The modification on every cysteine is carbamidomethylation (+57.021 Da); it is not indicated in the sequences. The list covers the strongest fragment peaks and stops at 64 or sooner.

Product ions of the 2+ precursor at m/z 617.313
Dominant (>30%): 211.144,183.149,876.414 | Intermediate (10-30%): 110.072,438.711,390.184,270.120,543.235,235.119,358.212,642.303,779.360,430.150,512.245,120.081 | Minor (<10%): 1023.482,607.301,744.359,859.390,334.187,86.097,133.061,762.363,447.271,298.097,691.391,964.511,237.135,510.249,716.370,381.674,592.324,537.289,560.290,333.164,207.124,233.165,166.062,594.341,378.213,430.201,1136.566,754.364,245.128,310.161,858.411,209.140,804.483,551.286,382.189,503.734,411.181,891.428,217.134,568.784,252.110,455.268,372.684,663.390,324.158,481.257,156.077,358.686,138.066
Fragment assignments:
211.144 → b2
183.149 → a2
876.414 → y7
110.072 → immonium H
438.711 → y7++
390.184 → y6++
270.120 → y2
543.235 → y4
235.119 → int PH
358.212 → b3
642.303 → y5
779.360 → y6
430.150 → y3
512.245 → y8++
120.081 → immonium F
1023.482 → y8
607.301 → int PHVLC
744.359 → int PHVLCH
859.390 → y7-NH3
334.187 → int PHV
86.097 → immonium L/I
133.061 → y1
447.271 → int PHVL
298.097 → int CH
691.391 → b6
964.511 → b8
237.135 → int HV
510.249 → int HVLC
381.674 → y6-NH3++
592.324 → b5
207.124 → int PH-CO
430.201 → y7-NH3++
1136.566 → y9
245.128 → int FP
209.140 → int HV-CO
804.483 → b7
551.286 → b9++
382.189 → int FPH
503.734 → y8-NH3++
411.181 → int LCH
217.134 → int FP-CO
568.784 → y9++
252.110 → y2-H2O
455.268 → b4
481.257 → int FPHV
Putative IDs:
1. PLFPHVLCHN (99%)
Chemical formula: C57H84N16O13S
Monoisotopic mass: 1232.6124 Da
Intensity explained: 92%
Bonds covered: 9 of 9
Protein: Heterogeneous nuclear ribonucleoprotein U (HNRNPU, Q00839)
Species: Homo sapiens
Measured neutral mass: 1232.611 Da

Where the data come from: Sample source (organism): Homo sapiens. The sample: run type: fraction series; strain: MHCC97H; material: cells; health: hepatocellular carcinoma; method: Q Exactive, data-dependent LC-MS/MS; fraction: fraction 18. Peptide fragmentation: HCD.